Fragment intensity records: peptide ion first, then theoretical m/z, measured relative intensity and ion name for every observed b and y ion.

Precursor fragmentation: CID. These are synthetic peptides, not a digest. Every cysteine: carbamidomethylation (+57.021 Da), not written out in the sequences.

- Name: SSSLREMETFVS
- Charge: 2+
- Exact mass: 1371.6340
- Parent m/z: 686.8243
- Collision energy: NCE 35
mass/charge,RA,assignment
634.303,100,b11²⁺
584.769,39,b10²⁺
1168.530,16,b10
920.414,8,b8
1021.462,6,b9
791.372,4,b7
582.277,4,y5
531.289,3,b5
453.234,2,y4
660.331,2,b6
511.235,2,b9²⁺
205.118,1,y2
556.276,1,y9²⁺
599.792,1,y10²⁺
352.187,1,y3
643.308,1,y11²⁺
998.461,1,y8
842.360,1,y7
1111.545,1,y9
375.187,1,b4
499.734,1,y8²⁺
713.317,1,y6
396.189,1,b7²⁺
1198.577,1,y10
330.669,1,b6²⁺
1267.599,1,b11
262.103,1,b3

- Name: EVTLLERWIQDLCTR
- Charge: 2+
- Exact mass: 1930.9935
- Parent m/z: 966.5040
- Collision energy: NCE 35
mass/charge,RA,assignment
1383.727,100,b11
549.281,88,y4
901.983,26,y14²⁺
624.319,22,y9²⁺
1091.530,18,y8
1268.700,9,b10
792.367,9,y6
905.451,9,y7
1140.641,8,b9
664.308,7,y5
1496.811,6,b12
841.478,6,b7
1027.557,4,b8
852.448,3,y13²⁺
436.197,3,y3
1757.889,3,b14
1656.841,2,b13
688.841,2,y10²⁺
801.925,2,y12²⁺
745.383,1,y11²⁺
556.334,1,b5
514.282,1,b8²⁺
685.377,1,b6
692.367,1,b11²⁺
748.909,1,b12²⁺
330.166,1,b3
1376.674,1,y10
443.250,1,b4
1247.631,1,y9
879.448,1,b14²⁺
634.854,1,b10²⁺
570.824,1,b9²⁺
276.167,1,y2
1489.758,1,y11
453.229,1,y7²⁺
421.243,1,b7²⁺
546.269,1,y8²⁺
1602.842,1,y12
1703.890,1,y13

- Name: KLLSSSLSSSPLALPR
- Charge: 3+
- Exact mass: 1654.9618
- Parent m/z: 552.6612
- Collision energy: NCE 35
mass/charge,RA,assignment
333.719,100,y6²⁺
666.430,78,y6
456.293,34,y4
990.547,32,b10
636.364,25,b13²⁺
385.256,24,y3
495.777,23,b10²⁺
600.845,22,b12²⁺
692.906,14,b14²⁺
377.235,12,y7²⁺
272.172,11,y2
569.377,11,y5
544.303,9,b11²⁺
903.515,6,b9
729.451,6,b7
816.483,6,b8
753.462,5,y7
420.751,5,y8²⁺
464.267,5,y9²⁺
840.494,4,y8
408.745,3,b8²⁺
764.441,2,y15²⁺
927.526,2,y9
355.270,2,b3
616.366,2,b6
651.357,2,y13²⁺
520.809,2,y10²⁺
452.261,1,b9²⁺
741.432,1,b15²⁺
442.302,1,b4
365.229,1,b7²⁺
564.325,1,y11²⁺
607.841,1,y12²⁺
707.899,1,y14²⁺
242.186,1,b2
175.119,1,y1
285.192,1,y5²⁺
1087.599,1,b11
1214.674,1,y12
1271.721,1,b13
228.650,1,y4²⁺
178.139,1,b3²⁺
1040.610,1,y10
265.171,1,b5²⁺
193.132,1,y3²⁺

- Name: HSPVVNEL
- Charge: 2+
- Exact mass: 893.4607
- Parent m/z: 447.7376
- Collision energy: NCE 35
mass/charge,RA,assignment
382.190,100,b7²⁺
763.373,63,b7
520.288,47,b5
421.219,32,b4
634.331,26,b6
375.187,26,y3
474.256,10,y4
261.145,8,y2
132.102,7,y1
317.669,3,b6²⁺
260.648,2,b5²⁺
225.098,1,b2
670.377,1,y6
322.151,1,b3
211.113,1,b4²⁺
573.324,1,y5

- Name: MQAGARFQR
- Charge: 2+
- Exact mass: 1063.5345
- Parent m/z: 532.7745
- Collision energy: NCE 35
mass/charge,RA,assignment
890.430,100,b8
450.246,88,y3
260.106,60,b2
175.119,40,y1
403.225,29,y7²⁺
615.303,25,b6
331.143,24,b3
805.443,22,y7
467.254,18,y8²⁺
734.406,16,y6
303.178,12,y2
762.372,12,b7
367.706,12,y6²⁺
459.202,10,b5
339.196,5,y5²⁺
388.165,4,b4
606.347,4,y4
677.384,3,y5
933.501,2,y8
445.719,2,b8²⁺
381.689,1,b7²⁺
308.155,1,b6²⁺

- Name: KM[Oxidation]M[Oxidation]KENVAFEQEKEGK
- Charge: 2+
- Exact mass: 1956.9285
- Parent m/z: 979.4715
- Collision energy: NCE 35
mass/charge,RA,assignment
915.424,100,y15²⁺
906.419,20,b15²⁺
877.908,12,b14²⁺
1065.521,12,y9
1278.632,7,y11
994.484,6,y8
718.373,5,y6
813.387,5,b13²⁺
847.416,5,y7
1240.570,5,b10
841.906,4,y14²⁺
1407.675,4,y12
893.422,4,b7
1497.671,3,b12
461.272,3,y4
1164.589,3,y10
1111.527,3,b9
590.314,2,y5
964.459,2,b8
1535.770,1,y13
1368.629,1,b11
794.354,1,b6
768.389,1,y13²⁺
1625.766,1,b13
1682.805,1,y14
333.177,1,y3
551.268,1,b4
749.339,1,b12²⁺
423.173,1,b3
276.138,1,b2
556.267,1,b9²⁺
1754.809,1,b14
533.264,1,y9²⁺
497.746,1,y8²⁺
582.798,1,y10²⁺

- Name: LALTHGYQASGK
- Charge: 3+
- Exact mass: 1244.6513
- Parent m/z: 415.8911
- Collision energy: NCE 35
mass/charge,RA,assignment
531.272,100,y10²⁺
566.791,40,y11²⁺
185.128,9,b2
474.730,5,y9²⁺
424.206,3,y8²⁺
362.203,2,y4
710.347,1,y7
490.262,1,y5
442.735,1,b8²⁺
268.663,1,b5²⁺
298.213,1,b3
291.166,1,y3
378.706,1,b7²⁺
355.677,1,y7²⁺
653.325,1,y6
536.319,1,b5
847.406,1,y8
478.253,1,b9²⁺
399.260,1,b4
756.404,1,b7
550.280,1,b11²⁺
204.134,1,y2
327.166,1,y6²⁺
245.635,1,y5²⁺
147.113,1,y1
884.462,1,b8
181.605,1,y4²⁺
593.341,1,b6
955.500,1,b9
948.453,1,y9

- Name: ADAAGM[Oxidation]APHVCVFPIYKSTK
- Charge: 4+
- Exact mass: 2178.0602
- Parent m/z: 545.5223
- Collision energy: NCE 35
mass/charge,RA,assignment
641.327,100,y17³⁺
258.108,16,b3
703.348,14,y19³⁺
598.641,13,y15³⁺
598.763,13,b12²⁺
329.146,11,b4
187.071,9,b2
836.488,3,y7
788.421,3,y13²⁺
493.599,3,y12³⁺
823.940,2,y14²⁺
925.968,2,y16²⁺
626.351,2,y5
386.167,1,b5
533.202,1,b6
492.282,1,y8²⁺
897.458,1,y15²⁺
621.831,1,y10²⁺
644.643,1,b18³⁺
604.240,1,b7
739.435,1,y6
672.297,1,b13²⁺
838.351,1,b9
983.556,1,y8
961.487,1,y17²⁺
678.326,1,b19³⁺
720.824,1,b14²⁺
671.365,1,y11²⁺
335.193,1,y3
615.632,1,b17³⁺
370.221,1,y6²⁺
777.366,1,b15²⁺
279.501,1,y7³⁺
1016.985,1,b19²⁺
232.147,1,y4²⁺
168.100,1,y3²⁺
247.150,1,y6³⁺
701.292,1,b8
414.890,1,y10³⁺
155.101,1,y4³⁺
937.420,1,b10
248.160,1,y2
1082.625,1,y9

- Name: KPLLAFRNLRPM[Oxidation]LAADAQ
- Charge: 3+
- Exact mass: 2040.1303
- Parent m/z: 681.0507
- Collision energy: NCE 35
mass/charge,RA,assignment
948.038,100,b17²⁺
912.519,41,b16²⁺
653.909,32,b11²⁺
957.025,22,y17²⁺
819.487,6,b14²⁺
908.499,5,y16²⁺
940.573,5,b8
855.006,5,b15²⁺
1215.615,4,y11
851.956,3,y15²⁺
605.383,2,b10²⁺
783.969,2,b13²⁺
795.414,2,y14²⁺
826.530,1,b7
527.332,1,b9²⁺
226.155,1,b2
1101.572,1,y10
759.896,1,y13²⁺
727.427,1,b12²⁺
523.360,1,b5
475.215,1,y5
339.239,1,b3
452.323,1,b4
686.362,1,y12²⁺
413.769,1,b7²⁺
832.387,1,y8
988.488,1,y9
218.114,1,y2
735.334,1,y7
404.178,1,y4
333.140,1,y3
262.184,1,b5²⁺
1053.657,1,b9
335.718,1,b6²⁺
1209.758,1,b10
1371.716,1,y12